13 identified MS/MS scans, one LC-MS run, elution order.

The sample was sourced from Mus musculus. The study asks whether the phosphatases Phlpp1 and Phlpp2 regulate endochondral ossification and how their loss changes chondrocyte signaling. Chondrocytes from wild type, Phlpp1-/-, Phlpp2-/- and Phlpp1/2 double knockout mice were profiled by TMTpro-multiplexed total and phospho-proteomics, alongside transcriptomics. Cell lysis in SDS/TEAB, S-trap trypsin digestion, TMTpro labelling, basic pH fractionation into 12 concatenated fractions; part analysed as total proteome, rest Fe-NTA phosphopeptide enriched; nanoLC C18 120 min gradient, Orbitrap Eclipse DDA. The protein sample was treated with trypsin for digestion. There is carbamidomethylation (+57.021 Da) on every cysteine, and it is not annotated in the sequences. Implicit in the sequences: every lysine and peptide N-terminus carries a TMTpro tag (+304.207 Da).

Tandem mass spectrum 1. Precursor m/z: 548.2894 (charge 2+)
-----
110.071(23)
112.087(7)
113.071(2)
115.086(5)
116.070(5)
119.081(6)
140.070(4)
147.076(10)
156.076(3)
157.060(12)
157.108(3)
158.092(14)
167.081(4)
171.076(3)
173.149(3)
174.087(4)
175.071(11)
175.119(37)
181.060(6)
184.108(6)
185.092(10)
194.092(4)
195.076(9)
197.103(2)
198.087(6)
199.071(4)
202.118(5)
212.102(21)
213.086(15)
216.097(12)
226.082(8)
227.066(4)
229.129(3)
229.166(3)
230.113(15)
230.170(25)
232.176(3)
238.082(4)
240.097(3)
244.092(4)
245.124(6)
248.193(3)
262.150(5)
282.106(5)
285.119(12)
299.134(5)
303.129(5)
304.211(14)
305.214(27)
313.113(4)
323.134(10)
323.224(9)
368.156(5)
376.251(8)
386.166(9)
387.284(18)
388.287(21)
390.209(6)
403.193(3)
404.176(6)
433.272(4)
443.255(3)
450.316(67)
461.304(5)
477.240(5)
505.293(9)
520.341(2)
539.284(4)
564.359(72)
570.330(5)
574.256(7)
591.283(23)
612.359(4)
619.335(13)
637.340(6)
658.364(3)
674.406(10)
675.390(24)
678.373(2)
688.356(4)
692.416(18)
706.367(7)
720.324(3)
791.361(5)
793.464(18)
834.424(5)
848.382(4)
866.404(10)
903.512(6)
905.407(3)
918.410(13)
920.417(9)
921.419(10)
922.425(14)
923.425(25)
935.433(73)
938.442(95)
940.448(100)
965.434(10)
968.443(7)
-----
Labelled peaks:
imm(R-NH3): 112.087
y1-H2O: 157.108
y1-NH3: 158.092
y1: 175.119
y2-NH3: 245.124
y2: 262.150
whole tag: 305.214
b1: 376.251
y3: 390.209
y4: 477.240
b2: 505.293
p-H2O²⁺: 539.284
y5-NH3: 574.256
y5: 591.283
b3: 619.335
a4: 678.373
b4-H2O: 688.356
b4: 706.367
y6: 720.324
b5: 834.424
Match: AENSQSR
Assignment confidence: fairly high, 90%
Alternatives: -

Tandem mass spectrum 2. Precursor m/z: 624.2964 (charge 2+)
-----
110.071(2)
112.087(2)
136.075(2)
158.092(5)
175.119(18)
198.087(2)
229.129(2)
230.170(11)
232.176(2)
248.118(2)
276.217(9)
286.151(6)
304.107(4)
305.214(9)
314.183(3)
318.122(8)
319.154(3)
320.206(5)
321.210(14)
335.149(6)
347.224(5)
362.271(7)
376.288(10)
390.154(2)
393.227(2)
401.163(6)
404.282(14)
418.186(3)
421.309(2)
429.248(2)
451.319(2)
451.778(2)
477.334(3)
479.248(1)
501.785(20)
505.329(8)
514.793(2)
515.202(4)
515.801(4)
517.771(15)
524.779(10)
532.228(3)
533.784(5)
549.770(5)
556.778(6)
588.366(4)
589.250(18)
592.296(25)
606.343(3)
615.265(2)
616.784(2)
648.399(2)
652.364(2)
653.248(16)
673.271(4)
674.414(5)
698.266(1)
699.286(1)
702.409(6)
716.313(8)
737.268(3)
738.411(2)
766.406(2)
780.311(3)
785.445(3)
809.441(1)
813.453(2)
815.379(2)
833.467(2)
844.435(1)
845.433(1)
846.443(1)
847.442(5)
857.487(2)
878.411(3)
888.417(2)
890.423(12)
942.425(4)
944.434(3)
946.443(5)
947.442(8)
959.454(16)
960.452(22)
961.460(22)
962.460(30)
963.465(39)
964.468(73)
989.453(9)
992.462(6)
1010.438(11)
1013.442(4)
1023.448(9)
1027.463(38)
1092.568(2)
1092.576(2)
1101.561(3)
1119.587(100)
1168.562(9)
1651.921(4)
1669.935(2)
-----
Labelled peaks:
imm(R-NH3): 112.087
y1-NH3: 158.092
y1: 175.119
whole tag: 305.214
y2-NH3: 318.122
y2: 335.149
a1: 376.288
b1: 404.282
y3-CH4SO: 418.186
a2: 477.334
b2: 505.329
y4-CH4SO: 532.228
b3-CH4SO: 588.366
p-CH4SO²⁺: 592.296
b3: 652.364
b4-CH4SO: 702.409
a4: 738.411
b4: 766.406
y6-CH4SO: 780.311
Match: VTM(+15.99)NM(+15.99)CR
Assignment confidence: fairly high, 90%
Alternatives: -

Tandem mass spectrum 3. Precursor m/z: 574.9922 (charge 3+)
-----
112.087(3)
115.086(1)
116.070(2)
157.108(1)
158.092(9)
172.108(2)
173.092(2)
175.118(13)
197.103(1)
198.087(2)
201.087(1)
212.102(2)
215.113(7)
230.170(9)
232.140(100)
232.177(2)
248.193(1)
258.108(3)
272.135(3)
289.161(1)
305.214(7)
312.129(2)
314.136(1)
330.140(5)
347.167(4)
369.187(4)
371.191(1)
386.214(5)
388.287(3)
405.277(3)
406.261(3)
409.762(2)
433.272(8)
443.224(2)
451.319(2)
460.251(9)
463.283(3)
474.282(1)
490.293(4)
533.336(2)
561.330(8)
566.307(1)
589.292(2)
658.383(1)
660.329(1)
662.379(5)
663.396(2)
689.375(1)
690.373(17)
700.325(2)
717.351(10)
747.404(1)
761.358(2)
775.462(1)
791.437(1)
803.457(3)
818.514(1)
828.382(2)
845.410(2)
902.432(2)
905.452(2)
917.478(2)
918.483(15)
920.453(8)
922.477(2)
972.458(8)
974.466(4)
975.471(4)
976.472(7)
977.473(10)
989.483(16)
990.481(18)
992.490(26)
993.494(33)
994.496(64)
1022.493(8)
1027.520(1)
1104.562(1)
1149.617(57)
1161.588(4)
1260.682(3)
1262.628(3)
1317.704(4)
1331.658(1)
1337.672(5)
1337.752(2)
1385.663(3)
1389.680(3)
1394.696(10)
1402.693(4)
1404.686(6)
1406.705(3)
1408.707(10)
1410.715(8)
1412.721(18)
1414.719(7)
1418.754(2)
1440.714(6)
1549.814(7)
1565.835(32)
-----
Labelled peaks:
imm(R-NH3): 112.087
y1-H2O: 157.108
y1-NH3: 158.092
y1: 175.118
y2-NH3: 272.135
y2: 289.161
whole tag: 305.214
y3-NH3: 369.187
y3: 386.214
b1: 406.261
y4²⁺: 409.762
b2: 463.283
y5²⁺: 474.282
y4: 818.514
b6: 905.452
y8: 1260.682
y9: 1317.704
b7: 1337.752
Match: TGPSEEKPNR
Assignment confidence: fairly high, 90%
Alternatives: -
Probably co-isolated: QGAEIDGR/2 at m/z 575.31, with y2 232.140, y3 347.167, y4 460.251, b2 490.293, b3 561.330, y5 589.292, y6 660.329, b4 690.373, y7 717.351, b5 803.457, b6 918.483

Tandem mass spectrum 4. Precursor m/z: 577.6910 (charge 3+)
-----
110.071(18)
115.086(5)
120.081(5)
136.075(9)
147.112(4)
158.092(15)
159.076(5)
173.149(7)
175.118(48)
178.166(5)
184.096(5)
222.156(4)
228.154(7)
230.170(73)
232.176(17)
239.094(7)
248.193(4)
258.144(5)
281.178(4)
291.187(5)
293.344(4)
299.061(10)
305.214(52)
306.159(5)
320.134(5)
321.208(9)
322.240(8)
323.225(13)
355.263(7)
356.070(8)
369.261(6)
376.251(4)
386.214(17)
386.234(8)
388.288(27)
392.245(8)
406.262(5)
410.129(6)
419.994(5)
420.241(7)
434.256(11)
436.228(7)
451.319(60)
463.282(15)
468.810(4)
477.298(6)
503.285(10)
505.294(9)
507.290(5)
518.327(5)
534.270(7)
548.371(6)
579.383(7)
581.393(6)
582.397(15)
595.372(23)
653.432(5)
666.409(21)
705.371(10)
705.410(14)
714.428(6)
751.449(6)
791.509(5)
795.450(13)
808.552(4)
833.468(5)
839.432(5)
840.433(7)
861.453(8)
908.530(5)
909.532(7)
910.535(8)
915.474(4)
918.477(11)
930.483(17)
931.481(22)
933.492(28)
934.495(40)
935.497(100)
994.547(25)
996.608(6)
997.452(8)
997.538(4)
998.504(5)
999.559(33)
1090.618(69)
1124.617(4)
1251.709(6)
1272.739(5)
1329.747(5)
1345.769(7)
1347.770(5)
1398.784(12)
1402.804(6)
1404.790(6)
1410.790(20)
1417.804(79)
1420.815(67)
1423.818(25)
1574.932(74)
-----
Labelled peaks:
whole tag: 305.214
b1²⁺: 369.261
y1: 451.319
b3²⁺: 468.810
y2: 579.383
y3: 666.409
y4: 795.450
b2: 808.552
y6: 994.547
Match: KAQESQK
Assignment confidence: fairly high, 90%
Alternatives: -

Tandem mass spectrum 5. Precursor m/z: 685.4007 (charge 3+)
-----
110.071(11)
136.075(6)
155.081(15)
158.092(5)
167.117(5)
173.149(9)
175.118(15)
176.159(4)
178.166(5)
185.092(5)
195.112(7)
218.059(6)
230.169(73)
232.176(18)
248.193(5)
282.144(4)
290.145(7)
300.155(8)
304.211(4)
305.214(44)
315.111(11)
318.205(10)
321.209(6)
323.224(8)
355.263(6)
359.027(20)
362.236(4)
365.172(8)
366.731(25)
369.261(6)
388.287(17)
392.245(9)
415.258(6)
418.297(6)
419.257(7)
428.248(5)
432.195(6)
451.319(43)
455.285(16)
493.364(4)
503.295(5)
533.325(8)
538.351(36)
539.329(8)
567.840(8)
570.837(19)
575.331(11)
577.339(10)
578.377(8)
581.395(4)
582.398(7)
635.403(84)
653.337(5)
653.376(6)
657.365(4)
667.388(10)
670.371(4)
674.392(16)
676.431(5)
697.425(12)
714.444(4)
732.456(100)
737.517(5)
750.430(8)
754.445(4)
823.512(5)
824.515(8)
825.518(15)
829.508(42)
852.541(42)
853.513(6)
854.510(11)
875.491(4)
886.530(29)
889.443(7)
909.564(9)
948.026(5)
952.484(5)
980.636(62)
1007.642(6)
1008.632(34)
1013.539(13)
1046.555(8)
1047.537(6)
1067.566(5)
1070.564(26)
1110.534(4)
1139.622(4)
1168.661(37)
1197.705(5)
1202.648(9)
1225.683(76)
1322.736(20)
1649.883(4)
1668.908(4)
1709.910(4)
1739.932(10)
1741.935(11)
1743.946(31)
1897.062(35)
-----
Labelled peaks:
GP internal: 155.081
PP-CO internal: 167.117
PS internal: 185.092
PP internal: 195.112
CG internal: 218.059
PPS internal: 282.144
whole tag: 305.214
CGP internal: 315.111
y3²⁺: 318.205
y4²⁺: 366.731
b1²⁺: 369.261
y5²⁺: 415.258
y1: 451.319
b3²⁺: 455.285
y2: 538.351
y3: 635.403
y4-H2O: 714.444
y4: 732.456
b1: 737.517
y5: 829.508
b2: 852.541
y6: 886.530
b3: 909.564
a4: 980.636
b4: 1008.632
y7: 1046.555
b5: 1168.661
y9: 1202.648
b6: 1225.683
b7: 1322.736
Match: KDGVCGPPPSK
Assignment confidence: high, 99%
Alternatives: -

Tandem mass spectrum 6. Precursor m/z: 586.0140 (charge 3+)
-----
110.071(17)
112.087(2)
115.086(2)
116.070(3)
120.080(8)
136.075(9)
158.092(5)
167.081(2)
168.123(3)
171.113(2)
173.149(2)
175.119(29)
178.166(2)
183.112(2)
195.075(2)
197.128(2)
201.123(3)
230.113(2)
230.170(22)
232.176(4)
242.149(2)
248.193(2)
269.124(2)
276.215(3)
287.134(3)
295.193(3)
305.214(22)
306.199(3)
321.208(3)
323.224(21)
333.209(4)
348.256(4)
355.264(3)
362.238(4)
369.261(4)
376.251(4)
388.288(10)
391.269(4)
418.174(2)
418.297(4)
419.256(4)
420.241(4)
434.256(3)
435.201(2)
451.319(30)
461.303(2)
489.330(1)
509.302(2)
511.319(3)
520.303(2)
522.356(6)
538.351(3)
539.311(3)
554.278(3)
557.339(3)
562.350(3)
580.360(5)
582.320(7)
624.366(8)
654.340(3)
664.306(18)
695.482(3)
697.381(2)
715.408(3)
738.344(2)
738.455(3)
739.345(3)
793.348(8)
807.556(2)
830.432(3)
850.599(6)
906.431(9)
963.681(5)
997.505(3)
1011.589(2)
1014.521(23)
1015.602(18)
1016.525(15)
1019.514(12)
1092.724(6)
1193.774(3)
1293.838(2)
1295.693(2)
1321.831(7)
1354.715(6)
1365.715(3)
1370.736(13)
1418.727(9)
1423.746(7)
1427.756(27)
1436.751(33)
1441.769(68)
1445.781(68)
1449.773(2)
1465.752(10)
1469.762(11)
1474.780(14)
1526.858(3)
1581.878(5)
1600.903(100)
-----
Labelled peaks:
imm(R-NH3): 112.087
y1-NH3: 158.092
y1: 175.119
y2-NH3: 287.134
whole tag: 305.214
b1²⁺: 369.261
y3-NH3: 418.174
y3: 435.201
b4-NH3²⁺: 538.351
y5: 664.306
y6: 793.348
b2: 850.599
y7: 906.431
b3: 963.681
y8: 1019.514
b4: 1092.724
b5: 1193.774
a6: 1293.838
b6: 1321.831
Match: KLIETQMER
Assignment confidence: fairly high, 90%
Alternatives: -

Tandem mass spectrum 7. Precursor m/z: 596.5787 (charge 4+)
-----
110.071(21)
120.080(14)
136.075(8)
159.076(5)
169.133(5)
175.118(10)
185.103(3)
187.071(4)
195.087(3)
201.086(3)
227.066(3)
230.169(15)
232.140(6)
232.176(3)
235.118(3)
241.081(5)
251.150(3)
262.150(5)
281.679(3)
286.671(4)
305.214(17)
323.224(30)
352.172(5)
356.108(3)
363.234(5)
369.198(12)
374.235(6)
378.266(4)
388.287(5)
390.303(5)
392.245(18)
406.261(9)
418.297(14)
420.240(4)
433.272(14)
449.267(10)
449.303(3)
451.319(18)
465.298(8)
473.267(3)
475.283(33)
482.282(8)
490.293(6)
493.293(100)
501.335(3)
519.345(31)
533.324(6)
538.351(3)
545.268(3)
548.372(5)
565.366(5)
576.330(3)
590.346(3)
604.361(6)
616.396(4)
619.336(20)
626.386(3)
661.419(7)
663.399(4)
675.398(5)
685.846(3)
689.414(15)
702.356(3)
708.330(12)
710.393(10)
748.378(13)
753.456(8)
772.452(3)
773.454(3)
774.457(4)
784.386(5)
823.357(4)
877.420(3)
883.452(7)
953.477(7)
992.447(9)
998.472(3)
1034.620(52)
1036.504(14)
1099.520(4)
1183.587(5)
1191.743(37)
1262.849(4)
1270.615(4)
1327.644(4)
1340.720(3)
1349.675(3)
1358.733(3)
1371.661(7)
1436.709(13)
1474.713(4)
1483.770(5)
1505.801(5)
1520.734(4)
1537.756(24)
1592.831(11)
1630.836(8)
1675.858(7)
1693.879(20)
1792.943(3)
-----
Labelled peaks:
imm(H): 110.071
imm(F): 120.080
imm(Y): 136.075
y1: 175.118
y2: 262.150
whole tag: 305.214
a1: 378.266
b1: 406.261
b2-H2O: 501.335
b2: 519.345
y5: 545.268
b3: 616.396
y9²⁺: 685.846
y6: 708.330
b4: 753.456
b8-NH3²⁺: 772.452
y7: 823.357
y10: 1483.770
y11: 1630.836
Match: TLPHFIKDDYGPESR
Assignment confidence: high, 99%
Alternatives: -

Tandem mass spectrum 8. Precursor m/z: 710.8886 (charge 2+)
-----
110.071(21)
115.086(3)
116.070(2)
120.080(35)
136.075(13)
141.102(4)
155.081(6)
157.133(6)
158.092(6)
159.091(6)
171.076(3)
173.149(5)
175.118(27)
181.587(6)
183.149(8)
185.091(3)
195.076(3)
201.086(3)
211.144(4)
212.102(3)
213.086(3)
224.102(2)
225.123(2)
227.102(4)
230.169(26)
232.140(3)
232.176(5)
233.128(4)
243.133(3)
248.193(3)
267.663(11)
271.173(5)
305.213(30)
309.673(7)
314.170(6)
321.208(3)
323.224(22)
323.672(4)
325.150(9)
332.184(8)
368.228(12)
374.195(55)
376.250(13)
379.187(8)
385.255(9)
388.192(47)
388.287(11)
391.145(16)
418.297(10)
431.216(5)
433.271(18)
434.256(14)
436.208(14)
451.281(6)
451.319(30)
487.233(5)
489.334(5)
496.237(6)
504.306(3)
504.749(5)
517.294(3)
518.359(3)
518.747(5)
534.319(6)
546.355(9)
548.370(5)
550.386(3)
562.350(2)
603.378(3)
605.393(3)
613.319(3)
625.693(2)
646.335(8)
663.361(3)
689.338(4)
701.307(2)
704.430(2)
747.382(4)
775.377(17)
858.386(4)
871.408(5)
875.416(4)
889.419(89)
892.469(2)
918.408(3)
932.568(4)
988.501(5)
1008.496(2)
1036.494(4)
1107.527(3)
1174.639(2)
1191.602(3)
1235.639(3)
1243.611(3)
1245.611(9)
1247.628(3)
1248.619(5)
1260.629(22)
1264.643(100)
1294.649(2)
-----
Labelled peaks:
y1-NH3: 158.092
imm(W): 159.091
y1: 175.118
y2-NH3: 271.173
whole tag: 305.213
y3-NH3: 368.228
y3: 385.255
b1: 433.271
a2: 518.359
b2: 546.355
y6: 689.338
y7-NH3: 858.386
y7: 875.416
b4: 892.469
y8: 988.501
Match: QIWCGSPIR
Assignment confidence: fairly high, 90%
Alternatives: -

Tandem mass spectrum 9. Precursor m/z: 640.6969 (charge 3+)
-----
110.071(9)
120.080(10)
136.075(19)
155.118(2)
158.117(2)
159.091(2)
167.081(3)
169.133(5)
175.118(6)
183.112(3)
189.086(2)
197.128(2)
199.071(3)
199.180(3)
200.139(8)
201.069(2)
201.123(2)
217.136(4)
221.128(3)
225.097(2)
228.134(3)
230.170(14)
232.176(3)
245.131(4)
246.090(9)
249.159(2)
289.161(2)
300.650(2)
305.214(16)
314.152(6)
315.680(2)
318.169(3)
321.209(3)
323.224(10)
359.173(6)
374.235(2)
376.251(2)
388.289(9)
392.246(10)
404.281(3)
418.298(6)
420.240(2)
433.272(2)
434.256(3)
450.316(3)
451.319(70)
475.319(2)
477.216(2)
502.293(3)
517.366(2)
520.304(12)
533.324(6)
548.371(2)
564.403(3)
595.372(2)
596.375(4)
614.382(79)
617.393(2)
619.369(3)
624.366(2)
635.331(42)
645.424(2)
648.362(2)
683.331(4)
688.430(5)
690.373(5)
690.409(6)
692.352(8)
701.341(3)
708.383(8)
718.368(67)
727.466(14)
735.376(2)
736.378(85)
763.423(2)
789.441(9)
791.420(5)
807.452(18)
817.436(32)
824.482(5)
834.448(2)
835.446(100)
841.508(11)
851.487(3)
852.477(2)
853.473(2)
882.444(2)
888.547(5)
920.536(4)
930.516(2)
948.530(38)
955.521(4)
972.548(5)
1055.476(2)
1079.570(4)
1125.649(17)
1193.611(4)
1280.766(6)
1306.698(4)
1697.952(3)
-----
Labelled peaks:
imm(Y): 136.075
TV-H2O internal: 183.112
NL-CO internal: 200.139
TV internal: 201.123
LM-CO internal: 217.136
NL internal: 228.134
LM internal: 245.131
MN internal: 246.090
whole tag: 305.214
LMN internal: 359.173
b1: 392.246
y1: 451.319
b2-H2O: 502.293
b2: 520.304
y2-H2O: 596.375
y2: 614.382
b3: 635.331
a4: 708.383
b4-H2O: 718.368
y3: 727.466
b4: 736.378
a5: 807.452
b5-H2O: 817.436
y4-NH3: 824.482
b5: 835.446
y4: 841.508
a6: 920.536
b6-H2O: 930.516
b6: 948.530
y5-NH3: 955.521
y5: 972.548
b7: 1079.570
b8: 1193.611
b9: 1306.698
Match: SQDTVLMNLYK
Assignment confidence: high, 99%
Alternatives: -

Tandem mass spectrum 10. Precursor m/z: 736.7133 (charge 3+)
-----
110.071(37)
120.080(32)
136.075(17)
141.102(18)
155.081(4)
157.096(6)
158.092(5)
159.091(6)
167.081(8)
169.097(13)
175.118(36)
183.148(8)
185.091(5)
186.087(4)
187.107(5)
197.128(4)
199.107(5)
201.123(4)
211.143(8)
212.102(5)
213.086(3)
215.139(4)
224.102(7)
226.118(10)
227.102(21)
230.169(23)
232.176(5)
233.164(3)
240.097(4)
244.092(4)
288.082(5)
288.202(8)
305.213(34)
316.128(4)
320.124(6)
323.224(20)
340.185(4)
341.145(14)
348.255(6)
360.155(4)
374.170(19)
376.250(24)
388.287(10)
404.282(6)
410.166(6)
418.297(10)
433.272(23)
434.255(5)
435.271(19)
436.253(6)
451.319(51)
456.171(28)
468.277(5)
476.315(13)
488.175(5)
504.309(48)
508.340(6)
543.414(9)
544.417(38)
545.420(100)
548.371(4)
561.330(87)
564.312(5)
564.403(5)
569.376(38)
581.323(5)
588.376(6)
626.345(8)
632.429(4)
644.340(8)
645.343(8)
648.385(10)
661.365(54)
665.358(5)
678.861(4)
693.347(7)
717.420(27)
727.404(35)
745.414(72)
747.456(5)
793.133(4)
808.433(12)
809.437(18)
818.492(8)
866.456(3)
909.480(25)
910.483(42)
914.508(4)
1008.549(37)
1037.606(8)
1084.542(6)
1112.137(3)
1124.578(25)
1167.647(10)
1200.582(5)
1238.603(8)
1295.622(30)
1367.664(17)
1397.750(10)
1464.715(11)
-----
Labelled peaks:
imm(F): 120.080
y1-NH3: 158.092
y1: 175.118
GAG internal: 186.087
AGP internal: 226.118
AGD internal: 244.092
GDD internal: 288.082
y2: 288.202
whole tag: 305.213
PAGD internal: 341.145
a1: 348.255
FPE internal: 374.170
b1: 376.250
b2: 433.272
y3: 435.271
PAGDD internal: 456.171
a3: 476.315
b3: 504.309
b4: 561.330
y4: 564.312
y5-NH3: 644.340
y5: 661.365
a6: 717.420
b6-H2O: 727.404
b6: 745.414
y6: 808.433
y7: 909.480
y8: 1008.549
b11: 1200.582
y10: 1238.603
y11: 1295.622
Match: AGAGPSPAGDDVTFPEFLR
Assignment confidence: high, 99%
Alternatives: -

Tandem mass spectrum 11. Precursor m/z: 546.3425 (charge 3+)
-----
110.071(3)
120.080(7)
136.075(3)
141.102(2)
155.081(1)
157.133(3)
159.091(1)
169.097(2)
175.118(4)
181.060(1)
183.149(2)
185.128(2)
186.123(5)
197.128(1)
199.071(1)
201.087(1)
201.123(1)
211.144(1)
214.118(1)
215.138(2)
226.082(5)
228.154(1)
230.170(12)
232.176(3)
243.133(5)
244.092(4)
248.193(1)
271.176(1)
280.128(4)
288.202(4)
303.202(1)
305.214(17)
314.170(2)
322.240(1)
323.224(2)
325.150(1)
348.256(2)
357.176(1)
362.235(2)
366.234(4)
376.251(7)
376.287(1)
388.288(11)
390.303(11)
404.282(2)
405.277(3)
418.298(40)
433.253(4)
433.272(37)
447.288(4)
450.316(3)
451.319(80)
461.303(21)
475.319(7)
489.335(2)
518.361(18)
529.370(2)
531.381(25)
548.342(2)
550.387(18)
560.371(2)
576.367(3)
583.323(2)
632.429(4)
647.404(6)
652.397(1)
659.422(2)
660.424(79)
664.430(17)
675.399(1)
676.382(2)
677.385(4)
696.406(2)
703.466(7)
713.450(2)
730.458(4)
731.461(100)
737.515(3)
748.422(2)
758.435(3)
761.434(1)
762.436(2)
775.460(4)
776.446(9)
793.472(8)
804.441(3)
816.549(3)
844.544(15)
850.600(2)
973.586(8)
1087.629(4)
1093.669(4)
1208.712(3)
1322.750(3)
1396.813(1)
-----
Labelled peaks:
AI-CO internal: 157.133
AI internal: 185.128
NV-CO internal: 186.123
EA internal: 201.087
NV internal: 214.118
LE-CO internal: 215.138
EN-H2O internal: 226.082
LE internal: 243.133
EN internal: 244.092
whole tag: 305.214
LEA internal: 314.170
IEN internal: 357.176
a1: 390.303
b1: 418.298
y1: 451.319
b2: 531.381
y2: 550.387
a3: 632.429
y3-NH3: 647.404
b3: 660.424
y3: 664.430
a4: 703.466
b4-H2O: 713.450
b4: 731.461
y4-H2O: 775.460
y4-NH3: 776.446
y4: 793.472
a5: 816.549
b5: 844.544
b6: 973.586
b7: 1087.629
Match: ILEAIENVK
Assignment confidence: high, 99%
Alternatives: -

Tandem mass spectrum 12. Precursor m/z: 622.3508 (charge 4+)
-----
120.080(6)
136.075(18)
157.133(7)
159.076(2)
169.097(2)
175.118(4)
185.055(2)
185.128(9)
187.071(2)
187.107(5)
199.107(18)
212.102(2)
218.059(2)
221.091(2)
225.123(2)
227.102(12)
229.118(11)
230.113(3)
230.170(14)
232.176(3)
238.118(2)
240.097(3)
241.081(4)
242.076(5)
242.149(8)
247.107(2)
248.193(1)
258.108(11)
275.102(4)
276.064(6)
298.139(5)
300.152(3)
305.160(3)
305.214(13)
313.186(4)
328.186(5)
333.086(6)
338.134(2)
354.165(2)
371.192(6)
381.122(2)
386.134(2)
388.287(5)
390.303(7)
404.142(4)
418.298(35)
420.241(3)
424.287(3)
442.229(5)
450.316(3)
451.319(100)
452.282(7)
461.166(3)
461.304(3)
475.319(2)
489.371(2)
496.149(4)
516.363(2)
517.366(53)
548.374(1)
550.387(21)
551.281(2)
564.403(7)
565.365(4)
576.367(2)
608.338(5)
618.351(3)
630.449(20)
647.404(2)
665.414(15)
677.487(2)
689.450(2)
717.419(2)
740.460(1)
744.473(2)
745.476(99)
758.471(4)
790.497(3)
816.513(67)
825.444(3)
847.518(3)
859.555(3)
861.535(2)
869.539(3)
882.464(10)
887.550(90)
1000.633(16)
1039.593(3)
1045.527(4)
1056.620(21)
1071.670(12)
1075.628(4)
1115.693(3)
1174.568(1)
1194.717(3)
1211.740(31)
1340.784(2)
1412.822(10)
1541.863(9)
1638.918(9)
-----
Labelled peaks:
imm(Y): 136.075
AL-CO internal: 157.133
DA-CO internal: 159.076
AL internal: 185.128
DA internal: 187.071
GC internal: 218.059
YG internal: 221.091
LD internal: 229.118
QE-CO internal: 230.113
QE-H2O internal: 240.097
LQ internal: 242.149
QE internal: 258.108
CD internal: 276.064
LDA internal: 300.152
whole tag: 305.214
ALQ internal: 313.186
VLD internal: 328.186
GCD internal: 333.086
LQE internal: 371.192
YGC internal: 381.122
a1: 390.303
b1: 418.298
ALQE internal: 442.229
y1: 451.319
a2: 489.371
YGCD internal: 496.149
b2: 517.366
y2: 550.387
b3: 630.449
y3-H2O: 647.404
y3: 665.414
b4: 745.476
b5: 816.513
y4: 825.444
a6: 859.555
b6-H2O: 869.539
y5: 882.464
b6: 887.550
b7: 1000.633
y6: 1045.527
b8: 1071.670
y7: 1174.568
Match: LVLDAALALQEYGCDVK
Assignment confidence: high, 99%
Alternatives: -

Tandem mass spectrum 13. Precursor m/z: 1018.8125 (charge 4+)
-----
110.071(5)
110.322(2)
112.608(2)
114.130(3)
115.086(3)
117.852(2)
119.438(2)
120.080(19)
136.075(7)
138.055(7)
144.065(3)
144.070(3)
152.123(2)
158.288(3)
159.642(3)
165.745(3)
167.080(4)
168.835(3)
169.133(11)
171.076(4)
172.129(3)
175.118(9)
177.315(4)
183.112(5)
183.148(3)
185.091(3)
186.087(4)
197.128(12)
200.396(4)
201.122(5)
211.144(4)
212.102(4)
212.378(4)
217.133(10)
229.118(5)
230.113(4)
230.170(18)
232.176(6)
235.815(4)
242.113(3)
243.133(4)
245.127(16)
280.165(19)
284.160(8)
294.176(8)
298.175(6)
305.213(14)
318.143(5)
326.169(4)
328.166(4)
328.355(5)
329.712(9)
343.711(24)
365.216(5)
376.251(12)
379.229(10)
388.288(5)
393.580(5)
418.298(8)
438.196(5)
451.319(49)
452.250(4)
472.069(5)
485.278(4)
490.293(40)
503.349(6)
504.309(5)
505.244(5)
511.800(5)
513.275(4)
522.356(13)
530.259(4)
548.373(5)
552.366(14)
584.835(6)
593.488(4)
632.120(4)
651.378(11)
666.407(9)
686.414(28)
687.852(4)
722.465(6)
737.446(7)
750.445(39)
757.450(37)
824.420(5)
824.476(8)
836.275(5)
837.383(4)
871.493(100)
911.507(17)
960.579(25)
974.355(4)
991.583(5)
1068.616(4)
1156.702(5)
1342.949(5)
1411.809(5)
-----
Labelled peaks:
imm(F): 120.080
PVT-H2O internal: 280.165
PVT internal: 298.175
whole tag: 305.213
b1: 376.251
y1: 451.319
b2: 490.293
y2: 552.366
y3: 666.407
b4: 686.414
y4: 737.446
b5: 757.450
y5: 824.476
b6: 871.493
y6: 911.507
Match: ANPVANPVTVTAPFIFTSGEVINLASFVSSANTK
Assignment confidence: fairly high, 90%
Alternatives: -